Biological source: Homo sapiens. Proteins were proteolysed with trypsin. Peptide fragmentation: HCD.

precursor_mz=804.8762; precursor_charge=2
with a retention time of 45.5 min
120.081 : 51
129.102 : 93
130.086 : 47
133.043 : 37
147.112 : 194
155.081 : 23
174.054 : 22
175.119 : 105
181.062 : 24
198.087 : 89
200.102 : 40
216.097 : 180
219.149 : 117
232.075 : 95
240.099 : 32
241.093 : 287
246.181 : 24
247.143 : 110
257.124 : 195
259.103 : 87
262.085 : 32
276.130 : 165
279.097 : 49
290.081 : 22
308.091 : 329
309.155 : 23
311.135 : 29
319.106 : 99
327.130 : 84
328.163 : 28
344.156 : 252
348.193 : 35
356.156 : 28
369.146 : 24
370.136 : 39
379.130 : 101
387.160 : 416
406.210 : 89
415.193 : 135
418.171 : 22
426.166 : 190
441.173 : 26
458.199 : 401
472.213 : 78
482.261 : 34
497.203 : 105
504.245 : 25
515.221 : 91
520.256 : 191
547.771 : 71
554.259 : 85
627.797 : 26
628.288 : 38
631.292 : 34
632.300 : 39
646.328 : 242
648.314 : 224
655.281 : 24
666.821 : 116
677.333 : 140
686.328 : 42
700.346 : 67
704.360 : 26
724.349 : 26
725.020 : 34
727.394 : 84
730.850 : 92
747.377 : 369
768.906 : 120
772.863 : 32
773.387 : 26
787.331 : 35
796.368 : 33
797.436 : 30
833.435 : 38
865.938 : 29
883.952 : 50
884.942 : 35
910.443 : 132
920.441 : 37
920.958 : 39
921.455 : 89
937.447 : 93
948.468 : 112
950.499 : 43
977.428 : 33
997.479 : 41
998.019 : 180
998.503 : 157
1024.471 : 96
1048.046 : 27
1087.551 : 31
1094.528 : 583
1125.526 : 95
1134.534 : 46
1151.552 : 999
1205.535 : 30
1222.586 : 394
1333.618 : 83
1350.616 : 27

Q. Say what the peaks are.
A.
129.10  y1-H2O
130.09  y1-NH3
133.04  Imm-C(cam)
147.11  y1
155.08  int GP
200.10  int QA
241.09  b2-H2O
246.18  y2
257.12  int QQ
259.10  b2
328.16  int QQA
369.15  b3-H2O
370.14  b3-NH3
387.16  b3
406.21  y3
441.17  b4-NH3
458.20  b4
497.20  b5-H2O
515.22  b5
520.26  y4
547.77  y9 2+
631.29  y5-NH3
648.31  y5
666.82  y12-H2O 2+
730.85  y13-H2O 2+
747.38  y6
796.37  precursor-NH3 2+
910.44  y7
997.48  y8
1094.53  y9
1134.53  y10-NH3
1151.55  y10
1222.59  y11
1333.62  y12-NH3

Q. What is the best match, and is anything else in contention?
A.
  (carb)-SQQAGPSYVQNC(cam)VK | almost certain, 99%

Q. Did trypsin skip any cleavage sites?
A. None were missed.

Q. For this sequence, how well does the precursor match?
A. Using the theoretical m/z of 804.8754, one obtains an error of +1.0 ppm.

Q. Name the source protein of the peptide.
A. E3 ubiquitin-protein ligase Arkadia (RNF111, Q6ZNA4), residues 97 to 110.